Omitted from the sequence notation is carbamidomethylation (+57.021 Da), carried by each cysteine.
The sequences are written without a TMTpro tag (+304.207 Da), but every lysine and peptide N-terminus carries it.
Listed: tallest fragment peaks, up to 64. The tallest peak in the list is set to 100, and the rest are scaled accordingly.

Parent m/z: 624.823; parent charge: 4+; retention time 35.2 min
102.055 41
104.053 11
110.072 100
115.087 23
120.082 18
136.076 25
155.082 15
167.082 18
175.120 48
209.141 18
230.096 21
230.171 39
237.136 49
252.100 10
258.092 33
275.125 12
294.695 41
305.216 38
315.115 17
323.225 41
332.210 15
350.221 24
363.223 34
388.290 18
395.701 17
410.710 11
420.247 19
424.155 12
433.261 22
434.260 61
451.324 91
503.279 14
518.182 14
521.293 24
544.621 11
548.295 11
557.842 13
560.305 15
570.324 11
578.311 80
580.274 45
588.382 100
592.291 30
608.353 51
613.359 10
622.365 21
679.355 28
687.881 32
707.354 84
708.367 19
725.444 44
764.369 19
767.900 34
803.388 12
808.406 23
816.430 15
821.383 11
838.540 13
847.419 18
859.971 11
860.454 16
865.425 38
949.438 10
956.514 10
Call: ESGETGPCMEYLLHHK (0.99)
Chemical formula: C96[13C]14H172N24[15N]4O33S2; Theoretical neutral mass: 2495.2434 Da; Backbone bonds with an ion: 13 of 15; Neutral mass: 2495.263 Da; Residues the ladder does not order: Y11-L13
Assigned peaks: 102.055 -> imm E, 104.053 -> imm M, 110.072 -> imm H, 136.076 -> imm Y, 155.082 -> GP internal, 230.096 -> PC-28 internal, 258.092 -> PC internal, 275.125 -> HH internal, 294.695 -> y2(2+), 305.216 -> cleaved tag, 315.115 -> GPC internal, 363.223 -> y3(2+), 424.155 -> MEY internal, 434.260 -> b1, 451.324 -> y1, 503.279 -> b2-18, 521.293 -> b2, 544.621 -> y10(3+), 557.842 -> y6(2+), 560.305 -> b3-18, 578.311 -> b3, 588.382 -> y2, 613.359 -> y7-18(2+), 622.365 -> y7(2+), 687.881 -> y8(2+), 707.354 -> b4, 725.444 -> y3, 767.900 -> y9(2+), 808.406 -> b5, 816.430 -> y10(2+), 847.419 -> b6-18, 865.425 -> b6

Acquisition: Sample source (organism): Mus musculus. The proteins had been digested by trypsin. Acquisition was done on Orbitrap Fusion Lumos.